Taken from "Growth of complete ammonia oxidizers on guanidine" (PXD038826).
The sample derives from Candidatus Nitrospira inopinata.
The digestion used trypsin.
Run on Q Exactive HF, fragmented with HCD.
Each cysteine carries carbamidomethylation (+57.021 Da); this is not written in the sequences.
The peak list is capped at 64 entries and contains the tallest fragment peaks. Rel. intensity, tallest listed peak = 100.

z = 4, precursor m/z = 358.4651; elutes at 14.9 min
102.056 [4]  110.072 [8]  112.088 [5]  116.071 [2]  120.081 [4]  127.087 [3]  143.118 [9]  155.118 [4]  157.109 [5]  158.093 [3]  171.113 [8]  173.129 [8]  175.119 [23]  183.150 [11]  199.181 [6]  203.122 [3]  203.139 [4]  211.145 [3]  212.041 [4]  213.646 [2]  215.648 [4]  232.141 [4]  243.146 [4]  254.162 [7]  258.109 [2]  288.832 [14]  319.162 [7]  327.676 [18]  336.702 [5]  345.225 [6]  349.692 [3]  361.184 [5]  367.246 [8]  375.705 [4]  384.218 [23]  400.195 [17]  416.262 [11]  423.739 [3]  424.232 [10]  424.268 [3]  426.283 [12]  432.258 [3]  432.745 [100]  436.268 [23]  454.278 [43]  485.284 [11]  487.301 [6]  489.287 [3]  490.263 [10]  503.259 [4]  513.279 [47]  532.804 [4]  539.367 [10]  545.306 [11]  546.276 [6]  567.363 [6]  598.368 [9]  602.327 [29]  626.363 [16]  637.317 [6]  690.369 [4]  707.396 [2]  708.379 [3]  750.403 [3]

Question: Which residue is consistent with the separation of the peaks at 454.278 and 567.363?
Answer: gap=113.085; residue=leucine or isoleucine (L/I); residue mass=113.084

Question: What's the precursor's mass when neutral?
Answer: By the relation M = (m/z − 1.00728) × 4, M is 1429.831 Da.

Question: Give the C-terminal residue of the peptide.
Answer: Arginine, symbol R.

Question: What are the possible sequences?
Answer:
1) RPLSLPLHRGER, 0.99

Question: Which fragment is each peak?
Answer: 102.056 is imm. E; 110.072 is imm. H; 112.088 is imm. R-NH3; 157.109 is y1-H2O; 158.093 is y1-NH3; 175.119 is y1; 183.150 is int(PL-CO); 211.145 is int(PL); 254.162 is b2; 288.832 is y7^3; 319.162 is y5-NH3^2; 327.676 is y5^2; 361.184 is y3; 367.246 is b3; 375.705 is y6-NH3^2; 384.218 is y6^2; 423.739 is y7-H2O^2; 424.232 is y7-NH3^2; 426.283 is a4; 432.745 is y7^2; 436.268 is b4-H2O; 454.278 is b4; 489.287 is y8^2; 532.804 is y9^2; 539.367 is a5; 567.363 is b5; 637.317 is y5-NH3; 690.369 is int(PLHRGE); 750.403 is y6-NH3

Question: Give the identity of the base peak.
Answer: You are looking at y7^2 at m/z 432.745, which corresponds to the last 7 residues (PLHRGER), charge 2+.